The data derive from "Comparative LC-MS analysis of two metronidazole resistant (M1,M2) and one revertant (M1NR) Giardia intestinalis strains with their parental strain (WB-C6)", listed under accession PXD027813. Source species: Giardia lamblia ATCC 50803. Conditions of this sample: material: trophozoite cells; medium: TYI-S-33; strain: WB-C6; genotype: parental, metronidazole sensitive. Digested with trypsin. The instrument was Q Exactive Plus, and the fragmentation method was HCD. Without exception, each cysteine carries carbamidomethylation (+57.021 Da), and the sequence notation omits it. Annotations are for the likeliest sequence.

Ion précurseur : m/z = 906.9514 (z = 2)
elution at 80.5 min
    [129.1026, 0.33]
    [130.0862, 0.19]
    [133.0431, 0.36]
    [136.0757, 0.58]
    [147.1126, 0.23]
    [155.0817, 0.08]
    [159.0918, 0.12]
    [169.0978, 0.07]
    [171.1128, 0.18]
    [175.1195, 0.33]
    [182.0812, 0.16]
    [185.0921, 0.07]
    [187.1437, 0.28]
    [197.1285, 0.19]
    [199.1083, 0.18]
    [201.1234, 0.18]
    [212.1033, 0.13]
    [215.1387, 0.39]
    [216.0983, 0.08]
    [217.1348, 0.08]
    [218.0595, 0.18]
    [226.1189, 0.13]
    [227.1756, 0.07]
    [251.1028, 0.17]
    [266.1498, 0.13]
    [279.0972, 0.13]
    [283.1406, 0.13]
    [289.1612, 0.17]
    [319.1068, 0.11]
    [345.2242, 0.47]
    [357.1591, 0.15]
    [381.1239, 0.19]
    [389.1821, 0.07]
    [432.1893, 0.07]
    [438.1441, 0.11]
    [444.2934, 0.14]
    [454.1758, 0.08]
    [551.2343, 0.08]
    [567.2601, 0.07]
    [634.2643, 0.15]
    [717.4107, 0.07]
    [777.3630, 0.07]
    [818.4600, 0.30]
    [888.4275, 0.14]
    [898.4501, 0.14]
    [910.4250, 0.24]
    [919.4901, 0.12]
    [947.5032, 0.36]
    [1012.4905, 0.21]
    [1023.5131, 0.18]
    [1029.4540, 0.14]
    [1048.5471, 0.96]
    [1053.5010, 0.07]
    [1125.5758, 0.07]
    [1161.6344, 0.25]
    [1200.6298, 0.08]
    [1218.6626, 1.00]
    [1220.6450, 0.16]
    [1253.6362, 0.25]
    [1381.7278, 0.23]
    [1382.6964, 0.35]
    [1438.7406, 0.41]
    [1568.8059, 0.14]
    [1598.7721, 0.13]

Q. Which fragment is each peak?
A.
133.04 → Imm-C(cam)
136.08 → Imm-Y
171.11 → GL internal
175.12 → y1
187.14 → a2
197.13 → b2-H2O
215.14 → b2
218.06 → CG internal
319.11 → TCG internal
345.22 → y3
357.16 → b3-H2O
381.12 → CGY internal
432.19 → b4
438.14 → CGYG internal
444.29 → y4
634.26 → b6-H2O
717.41 → y6
818.46 → y7
898.45 → precursor-NH3++
947.50 → y8
1048.55 → y9
1161.63 → y10
1200.63 → y11-H2O
1218.66 → y11
1381.73 → y12
1438.74 → y13
1598.77 → y14

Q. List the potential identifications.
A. ITCGYGLTETCLVGLR
Match probability: 0.99

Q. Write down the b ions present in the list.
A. b2 and b4.

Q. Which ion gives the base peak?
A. That peak, m/z 1218.6626, is y11: the last 11 residues (GLTETCLVGLR), charge 1+.